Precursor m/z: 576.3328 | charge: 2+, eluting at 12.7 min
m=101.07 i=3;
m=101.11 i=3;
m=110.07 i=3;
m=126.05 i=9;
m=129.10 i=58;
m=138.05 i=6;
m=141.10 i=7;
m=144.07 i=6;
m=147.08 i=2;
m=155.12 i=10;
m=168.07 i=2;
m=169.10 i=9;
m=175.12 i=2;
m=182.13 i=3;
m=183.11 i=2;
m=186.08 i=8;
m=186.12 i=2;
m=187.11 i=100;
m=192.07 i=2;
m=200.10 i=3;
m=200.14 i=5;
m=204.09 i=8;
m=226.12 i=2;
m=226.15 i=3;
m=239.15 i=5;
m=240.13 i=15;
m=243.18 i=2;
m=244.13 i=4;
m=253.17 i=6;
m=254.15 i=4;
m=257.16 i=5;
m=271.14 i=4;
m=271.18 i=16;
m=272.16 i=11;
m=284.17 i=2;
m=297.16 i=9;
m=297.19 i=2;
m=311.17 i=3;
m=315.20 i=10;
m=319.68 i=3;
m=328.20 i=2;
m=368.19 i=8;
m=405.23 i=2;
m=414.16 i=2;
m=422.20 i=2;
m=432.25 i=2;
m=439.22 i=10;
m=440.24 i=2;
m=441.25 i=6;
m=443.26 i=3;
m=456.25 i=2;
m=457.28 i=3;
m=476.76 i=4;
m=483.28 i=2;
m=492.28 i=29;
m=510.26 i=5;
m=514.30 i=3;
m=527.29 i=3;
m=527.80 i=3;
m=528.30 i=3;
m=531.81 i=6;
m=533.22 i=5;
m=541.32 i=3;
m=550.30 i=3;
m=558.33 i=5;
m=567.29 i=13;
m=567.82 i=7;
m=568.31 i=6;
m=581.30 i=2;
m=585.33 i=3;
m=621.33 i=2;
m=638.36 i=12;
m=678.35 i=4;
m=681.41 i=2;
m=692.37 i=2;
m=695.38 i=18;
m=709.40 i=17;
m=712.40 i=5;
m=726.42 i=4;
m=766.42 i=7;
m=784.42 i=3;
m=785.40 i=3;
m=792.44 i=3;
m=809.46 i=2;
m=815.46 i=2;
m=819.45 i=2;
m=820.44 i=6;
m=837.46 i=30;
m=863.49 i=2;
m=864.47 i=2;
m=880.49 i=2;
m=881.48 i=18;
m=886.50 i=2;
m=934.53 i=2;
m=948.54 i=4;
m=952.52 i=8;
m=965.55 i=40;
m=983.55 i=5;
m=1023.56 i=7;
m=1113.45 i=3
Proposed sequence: KAAPAQAAQKPA (prob. 99%)
Modifications: none | Monoisotopic mass: 1150.6459 Da | Share of listed intensity explained: 57% | Bond coverage: 10 of 11 | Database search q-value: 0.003 | Protein match: Late histone H1-like (LOC103516822, A0A3Q0J918) | Organism: Diaphorina citri | Observed mass: 1150.651 Da | Stretches of unproven order: A5-Q6
Assigned peaks: 187.11 y2 | 965.55 b10 | 837.46 b9 | 881.48 y9 | 709.40 b8 | 271.18 b3 | 240.13 AAP internal | 638.36 b7 | 315.20 y3 | 297.16 PAQ internal | 169.10 y2-H2O | 952.52 y10 | 368.19 APAQ internal | 567.82 precursor-NH3++ | 1023.56 y11 | 253.17 b3-H2O | 820.44 b9-NH3 | 531.81 b11++ | 568.31 y6-NH3 | 441.25 y9++ | 200.14 b2 | 257.16 QK internal | 476.76 y10++ | 254.15 b3-NH3 | 271.14 AQA internal | 101.07 imm Q | 585.33 y6 | 200.10 AQ internal | 311.17 b7-NH3++ | 101.11 a1 | 319.68 b7++ | 182.13 b2-H2O | 514.30 y5 | 550.30 b6-NH3 | 226.15 KP internal | 784.42 y8 | 443.26 y4 | 819.45 b9-H2O | 681.41 a8 | 183.11 b2-NH3 | 692.37 b8-NH3 | 297.19 y3-H2O | 621.33 b7-NH3 | 483.28 b10++ | 809.46 a9 | 328.20 AQK internal | 243.18 a3 | 284.17 b6++

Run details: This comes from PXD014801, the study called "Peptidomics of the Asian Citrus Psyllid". The specimen is from Diaphorina citri. Peptides analyzed as is, no protease digest. The measurements were made on Orbitrap Fusion Lumos.